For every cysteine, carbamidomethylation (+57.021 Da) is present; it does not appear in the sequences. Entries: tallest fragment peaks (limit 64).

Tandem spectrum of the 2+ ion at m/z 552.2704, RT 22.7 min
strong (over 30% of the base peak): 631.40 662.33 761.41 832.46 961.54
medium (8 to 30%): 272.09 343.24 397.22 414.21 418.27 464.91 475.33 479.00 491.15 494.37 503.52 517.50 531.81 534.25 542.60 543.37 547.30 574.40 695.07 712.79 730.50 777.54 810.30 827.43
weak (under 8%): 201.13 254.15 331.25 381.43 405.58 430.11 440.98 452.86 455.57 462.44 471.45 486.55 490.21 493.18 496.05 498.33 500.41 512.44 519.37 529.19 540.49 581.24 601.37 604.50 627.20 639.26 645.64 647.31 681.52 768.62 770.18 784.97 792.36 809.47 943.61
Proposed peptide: AAEAVDESVGR
Match confidence: very high
Precursor mass error: +0.7 ppm | Share of listed intensity explained: 45% | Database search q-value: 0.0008 | Observed mass: 1102.526 Da
Peaks accounted for:
* 662.33 = y6
* 832.46 = y8
* 761.41 = y7
* 961.54 = y9
* 547.30 = y5
* 343.24 = b4
* 272.09 = b3
* 418.27 = y4
* 543.37 = parent-H2O++
* 254.15 = b3-H2O
* 331.25 = y3

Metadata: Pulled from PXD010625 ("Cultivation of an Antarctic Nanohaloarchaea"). Sample details: run type: fraction series; organism: Candidatus Nanohaloarchaeum antarcticus with Halorubrum lacusprofundi (enrichment co-culture); material: cells (whole cell protein extract); extract: SDS-PAGE gel slice, in-gel trypsin digest; fraction: gel slice 175-315 kDa. The digestion used trypsin. Data were collected on Orbitrap Fusion Lumos. Fragment masses are of low resolution, good to about 0.5 m/z.